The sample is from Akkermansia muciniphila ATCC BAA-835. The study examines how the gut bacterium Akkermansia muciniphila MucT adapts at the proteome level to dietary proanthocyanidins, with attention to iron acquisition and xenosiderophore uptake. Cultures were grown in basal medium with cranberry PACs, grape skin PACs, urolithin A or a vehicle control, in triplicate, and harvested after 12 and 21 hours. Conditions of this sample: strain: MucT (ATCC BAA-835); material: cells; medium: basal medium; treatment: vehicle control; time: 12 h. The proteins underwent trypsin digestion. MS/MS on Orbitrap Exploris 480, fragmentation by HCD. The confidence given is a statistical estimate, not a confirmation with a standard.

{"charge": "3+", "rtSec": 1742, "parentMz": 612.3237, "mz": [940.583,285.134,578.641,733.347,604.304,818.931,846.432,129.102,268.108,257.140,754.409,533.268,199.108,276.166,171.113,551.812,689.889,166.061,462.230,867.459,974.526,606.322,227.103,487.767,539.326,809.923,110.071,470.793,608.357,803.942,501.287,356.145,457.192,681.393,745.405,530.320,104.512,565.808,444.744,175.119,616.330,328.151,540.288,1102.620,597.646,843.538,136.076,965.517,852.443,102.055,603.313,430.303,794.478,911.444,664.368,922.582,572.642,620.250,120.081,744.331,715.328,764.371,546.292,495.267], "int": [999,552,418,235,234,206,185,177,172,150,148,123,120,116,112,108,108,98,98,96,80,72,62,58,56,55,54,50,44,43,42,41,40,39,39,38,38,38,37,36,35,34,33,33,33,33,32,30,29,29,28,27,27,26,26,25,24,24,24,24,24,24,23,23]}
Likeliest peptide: TPEEYLKKLEAAGETR
ID confidence: 99%
Mods: none
Calculated mass: 1833.9472 Da
Error: +1.1 ppm
Matched intensity: 51%
Bonds covered: 14 of 15
Species: Akkermansia muciniphila
What each peak is: {"102.055": "imm. E", "136.076": "imm. Y", "171.113": "a2", "175.119": "y1", "199.108": "b2", "227.103": "internal PE", "276.166": "y2", "328.151": "b3", "356.145": "internal PEE", "457.192": "b4", "462.230": "y4", "487.767": "y9++", "495.267": "b8++", "533.268": "y5", "546.292": "y14+++", "551.812": "b9++", "578.641": "y15+++", "604.304": "y6", "606.322": "parent-H2O+++", "608.357": "y11++", "616.330": "b10++", "620.250": "b5", "689.889": "y12++", "715.328": "b6-H2O", "733.347": "b6", "745.405": "y13-H2O++", "754.409": "y13++", "809.923": "y14-H2O++", "818.931": "y14++", "846.432": "y8", "867.459": "y15++", "974.526": "y9", "1102.620": "b9"}